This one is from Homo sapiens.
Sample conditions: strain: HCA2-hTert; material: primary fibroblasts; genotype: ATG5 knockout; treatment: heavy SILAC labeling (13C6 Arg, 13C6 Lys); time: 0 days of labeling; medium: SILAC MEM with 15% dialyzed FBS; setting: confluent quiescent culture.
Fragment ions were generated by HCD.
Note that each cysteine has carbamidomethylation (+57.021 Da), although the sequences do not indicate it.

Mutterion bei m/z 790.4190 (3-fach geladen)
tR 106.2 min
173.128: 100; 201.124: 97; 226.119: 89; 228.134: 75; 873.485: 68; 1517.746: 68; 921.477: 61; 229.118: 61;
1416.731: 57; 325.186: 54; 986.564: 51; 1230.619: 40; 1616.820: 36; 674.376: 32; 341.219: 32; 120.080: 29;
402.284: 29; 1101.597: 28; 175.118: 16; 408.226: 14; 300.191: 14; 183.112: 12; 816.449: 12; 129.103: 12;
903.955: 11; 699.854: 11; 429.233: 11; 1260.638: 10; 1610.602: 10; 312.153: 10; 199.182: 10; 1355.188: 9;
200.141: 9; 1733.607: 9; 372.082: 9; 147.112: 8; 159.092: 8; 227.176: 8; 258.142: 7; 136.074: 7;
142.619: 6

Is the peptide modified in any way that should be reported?
No modifications to list.

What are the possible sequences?
TVVEVPQVTWEDIGGLEDVKR, 99%

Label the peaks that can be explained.
y1 +R (175.118), y3 +VK (402.284), y7 (816.449), y8 +G (873.485), y9 +I (986.564), y10 +D (1101.597), y11 +E (1230.619), y12 +W (1416.731), y13 +T (1517.746), y14 +V (1616.820), y16^2 +PQ (921.477), b2 +TV (201.124), b3 +V (300.191), b4 +E (429.233), y12-H2O^2 (699.854), b2-H2O (183.112), a2 (173.128), int(QV-CO) (200.141), int(PQ) (226.119), int(QV) (228.134), int(VE) (229.118), int(VPQ) (325.186), int(IGGL) (341.219), imm W (159.092)

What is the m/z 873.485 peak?
That peak, m/z 873.485, is y8: the last 8 residues (GGLEDVKR), charge 1+.

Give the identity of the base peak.
m/z 173.128 is assigned as a2, that is, the first 2 residues (TV), charge 1+, minus CO.

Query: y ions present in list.
y1, y3, y7, y8, y9, y10, y11, y12, y13, y14 and y16.

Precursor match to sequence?
Computed m/z 790.4164, giving +3.3 ppm error.